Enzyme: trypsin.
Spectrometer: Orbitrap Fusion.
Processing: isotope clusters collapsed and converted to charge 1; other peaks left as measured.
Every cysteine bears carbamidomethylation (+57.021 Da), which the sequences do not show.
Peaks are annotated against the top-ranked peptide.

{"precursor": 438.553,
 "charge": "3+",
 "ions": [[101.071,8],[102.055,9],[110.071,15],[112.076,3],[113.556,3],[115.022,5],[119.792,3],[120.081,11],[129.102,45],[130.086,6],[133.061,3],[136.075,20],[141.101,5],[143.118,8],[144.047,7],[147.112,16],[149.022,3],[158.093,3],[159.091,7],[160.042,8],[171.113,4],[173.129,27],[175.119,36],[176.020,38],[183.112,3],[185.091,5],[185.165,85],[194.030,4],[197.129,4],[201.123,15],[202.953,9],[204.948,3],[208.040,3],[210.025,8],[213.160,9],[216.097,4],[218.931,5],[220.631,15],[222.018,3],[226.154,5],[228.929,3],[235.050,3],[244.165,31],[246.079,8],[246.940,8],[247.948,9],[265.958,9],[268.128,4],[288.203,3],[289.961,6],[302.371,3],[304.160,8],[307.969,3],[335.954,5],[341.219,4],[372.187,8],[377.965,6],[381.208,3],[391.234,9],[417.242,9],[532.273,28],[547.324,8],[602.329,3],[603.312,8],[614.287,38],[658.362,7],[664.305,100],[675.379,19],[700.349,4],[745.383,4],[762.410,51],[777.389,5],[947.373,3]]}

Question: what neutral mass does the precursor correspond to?
It is 1312.637 Da, since (m/z − 1.00728) × 3 gives that value.

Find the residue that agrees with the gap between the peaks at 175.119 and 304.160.
Gap of 129.041 observed, consistent with residue mass 129.043 for glutamate (E).

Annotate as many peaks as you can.
y(1) +R	175.119
y(2) +E	304.160
y(3) +I	417.242
y(4) +D	532.273
y(5) +A	603.312
y(6) +P	700.349
b(5)	614.287
y(1)-NH3	158.093
immonium E	102.055

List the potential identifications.
DREVNPADIER 99%

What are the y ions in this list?
y1, y2, y3, y4, y5 and y6.

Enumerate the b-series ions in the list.
b5.